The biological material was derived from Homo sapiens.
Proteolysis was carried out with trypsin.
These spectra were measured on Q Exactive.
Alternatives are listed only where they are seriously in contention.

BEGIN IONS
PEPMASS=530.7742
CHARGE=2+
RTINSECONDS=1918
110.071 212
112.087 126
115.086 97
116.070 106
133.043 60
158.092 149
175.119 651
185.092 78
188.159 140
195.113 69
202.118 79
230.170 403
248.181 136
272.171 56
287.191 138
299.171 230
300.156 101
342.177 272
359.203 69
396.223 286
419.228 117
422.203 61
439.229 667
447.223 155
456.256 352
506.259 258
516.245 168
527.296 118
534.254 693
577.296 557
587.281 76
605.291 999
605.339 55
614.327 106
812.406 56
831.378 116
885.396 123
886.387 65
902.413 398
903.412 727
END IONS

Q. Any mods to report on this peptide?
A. Reportable modification: yes; a TMT 6/10/11-plex tag on the N-terminus and carbamidomethylation on C2.

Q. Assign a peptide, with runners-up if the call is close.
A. [TMT6plex]-GC[Carbamidomethyl]SAPPSR
Confidence: 99%

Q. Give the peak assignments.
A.
y1: 175.119
y3: 359.203
y4: 456.256
y5: 527.296
y6: 614.327
b1: 287.191
b2: 447.223
b3: 534.254
b4: 605.291
y1-NH3: 158.092
y3-NH3: 342.177
y4-NH3: 439.229
b3-H2O: 516.245
b4-H2O: 587.281
a2: 419.228
a3: 506.259
a4: 577.296
int PS: 185.092
int PP: 195.113
imm. R-NH3: 112.087
imm. C(cam): 133.043
cleaved tag: 230.170